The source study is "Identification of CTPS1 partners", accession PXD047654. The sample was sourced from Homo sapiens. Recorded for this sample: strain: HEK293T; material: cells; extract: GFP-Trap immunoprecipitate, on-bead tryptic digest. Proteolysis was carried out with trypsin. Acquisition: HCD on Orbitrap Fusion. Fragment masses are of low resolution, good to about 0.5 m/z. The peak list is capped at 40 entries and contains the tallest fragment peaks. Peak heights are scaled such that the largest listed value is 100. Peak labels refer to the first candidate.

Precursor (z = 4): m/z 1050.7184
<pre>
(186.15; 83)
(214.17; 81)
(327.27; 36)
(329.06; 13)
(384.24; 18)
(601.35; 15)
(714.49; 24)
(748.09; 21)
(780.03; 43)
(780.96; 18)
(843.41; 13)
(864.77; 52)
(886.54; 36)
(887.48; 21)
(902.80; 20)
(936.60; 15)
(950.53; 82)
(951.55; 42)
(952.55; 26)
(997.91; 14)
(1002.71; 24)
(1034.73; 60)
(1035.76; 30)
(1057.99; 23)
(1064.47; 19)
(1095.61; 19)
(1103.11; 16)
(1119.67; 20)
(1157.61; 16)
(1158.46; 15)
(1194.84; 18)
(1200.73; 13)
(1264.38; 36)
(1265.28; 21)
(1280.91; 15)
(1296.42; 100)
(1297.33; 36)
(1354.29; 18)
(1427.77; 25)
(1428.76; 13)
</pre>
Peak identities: 950.53 = y9, 1064.47 = y10, 601.35 = y11++, 1427.77 = y13, 714.49 = y13++, 780.03 = y14++, 936.60 = y17++, 1034.73 = y19++, 1103.11 = y20++, 1296.42 = y24++, 864.77 = y24+++, 902.80 = y25+++, 1095.61 = y30+++, 1157.61 = y32+++, 214.17 = b2, 327.27 = b3, 384.24 = b4, 748.09 = b13++, 1264.38 = b23++, 186.15 = a2, 951.55 = y9 iso1, 1428.76 = y13 iso1
Peptide call: NVLGW(+31.99)QDANSTEFDPTTSHPVVVDMPEHNPGQM(+15.99)GGTMR (long shot) or NVLGW(+31.99)QDANSTEFDPTTSHPVVVDMPEHNPGQMGGTM(+15.99)R (long shot)
Measured neutral mass: 4198.844 Da